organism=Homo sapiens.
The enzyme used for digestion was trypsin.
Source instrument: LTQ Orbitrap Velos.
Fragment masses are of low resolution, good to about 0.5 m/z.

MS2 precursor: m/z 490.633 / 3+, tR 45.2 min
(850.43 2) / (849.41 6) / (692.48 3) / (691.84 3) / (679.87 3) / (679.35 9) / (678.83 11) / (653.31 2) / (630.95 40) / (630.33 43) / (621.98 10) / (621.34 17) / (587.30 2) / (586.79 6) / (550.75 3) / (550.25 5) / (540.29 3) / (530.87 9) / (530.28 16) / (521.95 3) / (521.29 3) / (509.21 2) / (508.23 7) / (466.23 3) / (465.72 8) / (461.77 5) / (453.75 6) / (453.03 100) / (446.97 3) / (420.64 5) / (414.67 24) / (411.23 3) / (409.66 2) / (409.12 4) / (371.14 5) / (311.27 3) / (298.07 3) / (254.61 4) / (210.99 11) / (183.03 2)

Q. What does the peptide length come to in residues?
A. 13 residues long.

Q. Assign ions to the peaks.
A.
ion	m/z
y_3 +VPR	371.14
y_4 +H	508.23
y_4^2	254.61
y_5 +L	621.34
y_7^2 +PV	409.12
y_8^2 +L	465.72
y_9^2 +E	530.28
y_10^2 +L	586.79
y_11^2 +S	630.33
y_12^2 +P	678.83
y_12^3	453.03
b_2 +LP	210.99
b_3 +S	298.07
b_4 +L	411.23
b_5 +E	540.29
b_6 +L	653.31
b_8 +PV	849.41
b_10^2 +LH	550.25
y_9-H2O^2	521.29
y_11-H2O^3	414.67
a_2	183.03
y_4+i	509.21
b_8+i	850.43

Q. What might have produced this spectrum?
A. LPSLELPVLHVPR
Confidence: 99%
Lower-ranked matches: n/a

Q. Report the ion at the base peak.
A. m/z 453.03: y_12^3, the last 12 residues (PSLELPVLHVPR), charge 3+.

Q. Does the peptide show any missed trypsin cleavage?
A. No.